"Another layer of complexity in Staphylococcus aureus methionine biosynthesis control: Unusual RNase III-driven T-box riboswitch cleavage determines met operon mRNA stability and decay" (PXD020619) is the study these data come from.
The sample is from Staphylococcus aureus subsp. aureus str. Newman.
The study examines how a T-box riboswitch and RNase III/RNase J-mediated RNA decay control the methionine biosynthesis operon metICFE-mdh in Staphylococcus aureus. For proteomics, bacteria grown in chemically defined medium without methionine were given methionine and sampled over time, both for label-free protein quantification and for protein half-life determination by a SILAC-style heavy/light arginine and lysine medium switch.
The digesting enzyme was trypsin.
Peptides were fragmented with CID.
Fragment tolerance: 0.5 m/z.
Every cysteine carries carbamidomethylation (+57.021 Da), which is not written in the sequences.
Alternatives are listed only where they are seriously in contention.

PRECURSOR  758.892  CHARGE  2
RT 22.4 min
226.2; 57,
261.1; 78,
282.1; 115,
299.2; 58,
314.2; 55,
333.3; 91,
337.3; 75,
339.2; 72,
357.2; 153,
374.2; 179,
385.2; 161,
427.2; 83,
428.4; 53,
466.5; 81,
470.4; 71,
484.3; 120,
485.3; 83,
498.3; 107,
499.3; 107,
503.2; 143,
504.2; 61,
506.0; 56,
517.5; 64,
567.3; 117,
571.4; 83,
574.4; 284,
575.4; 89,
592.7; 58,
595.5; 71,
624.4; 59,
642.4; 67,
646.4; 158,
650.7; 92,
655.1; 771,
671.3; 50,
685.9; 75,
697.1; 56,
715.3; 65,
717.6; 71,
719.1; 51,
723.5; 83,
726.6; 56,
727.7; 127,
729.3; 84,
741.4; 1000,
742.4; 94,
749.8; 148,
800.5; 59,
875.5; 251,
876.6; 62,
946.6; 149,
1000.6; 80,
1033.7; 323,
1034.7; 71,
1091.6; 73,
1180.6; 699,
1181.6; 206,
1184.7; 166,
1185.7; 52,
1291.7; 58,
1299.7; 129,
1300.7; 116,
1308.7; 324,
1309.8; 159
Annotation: y3 333.3 | y6 646.4 | y9 875.5 | y10 946.6 | y11 1033.7 | y12 1180.6 | y13 1308.7 | y13 2+ 655.1 | y14 2+ 723.5 | b3 337.3 | b4 484.3 | b5 571.4 | b6 642.4 | b7 729.3 | b8 800.5 | b10 1000.6 | b12 1184.7 | b13 1299.7 | b14 2+ 685.9 | y5-H2O 499.3 | y13-NH3 1291.7 | b6-H2O 624.4 | parent-H2O 2+ 749.8 | y9 M+1 876.6 | y11 M+1 1034.7 | y12 M+1 1181.6 | b12 M+1 1185.7 | b13 M+1 1300.7 | y13 M+1 1309.8
Proposed peptides:
  AHKFSASAAEAIDAK	99%
Molecular formula: C66H105N19O22
Calculated monoisotopic mass: 1515.7682 Da
Backbone bonds with an ion: 13 of 14
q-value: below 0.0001
Taxon: Staphylococcus aureus
Precursor neutral mass: 1515.769 Da